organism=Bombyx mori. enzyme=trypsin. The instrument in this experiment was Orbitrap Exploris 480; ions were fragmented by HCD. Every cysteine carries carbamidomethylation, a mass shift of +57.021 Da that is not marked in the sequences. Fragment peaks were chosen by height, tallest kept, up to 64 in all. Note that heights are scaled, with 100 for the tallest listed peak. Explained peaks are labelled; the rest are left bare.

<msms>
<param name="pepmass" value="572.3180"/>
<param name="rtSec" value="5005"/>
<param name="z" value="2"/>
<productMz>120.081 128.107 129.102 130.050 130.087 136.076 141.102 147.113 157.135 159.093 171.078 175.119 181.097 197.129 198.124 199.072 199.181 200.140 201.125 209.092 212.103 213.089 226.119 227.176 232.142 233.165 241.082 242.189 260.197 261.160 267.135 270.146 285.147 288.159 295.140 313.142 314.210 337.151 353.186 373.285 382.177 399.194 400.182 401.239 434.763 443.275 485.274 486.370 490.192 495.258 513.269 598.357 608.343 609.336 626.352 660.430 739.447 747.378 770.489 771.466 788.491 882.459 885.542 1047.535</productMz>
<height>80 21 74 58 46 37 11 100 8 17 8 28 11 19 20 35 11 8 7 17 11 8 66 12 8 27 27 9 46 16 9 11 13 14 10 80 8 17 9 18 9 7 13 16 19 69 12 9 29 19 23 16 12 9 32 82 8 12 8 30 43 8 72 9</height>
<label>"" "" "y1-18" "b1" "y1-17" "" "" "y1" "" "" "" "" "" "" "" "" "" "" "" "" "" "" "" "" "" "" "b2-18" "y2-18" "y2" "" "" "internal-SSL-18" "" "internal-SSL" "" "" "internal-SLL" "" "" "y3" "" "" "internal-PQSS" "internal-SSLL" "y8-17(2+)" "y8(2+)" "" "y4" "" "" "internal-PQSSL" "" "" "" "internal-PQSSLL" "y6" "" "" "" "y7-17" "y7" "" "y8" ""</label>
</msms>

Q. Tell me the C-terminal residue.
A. Lysine, symbol K.

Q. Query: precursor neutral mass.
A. Neutral mass: 1142.621 Da; formula: (m/z − 1.00728) × 2.

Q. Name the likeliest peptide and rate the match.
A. [Acetyl]-SEPQSSLLLK
Estimated confidence: 0.99
Could also be: n/a

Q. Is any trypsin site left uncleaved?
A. It has none.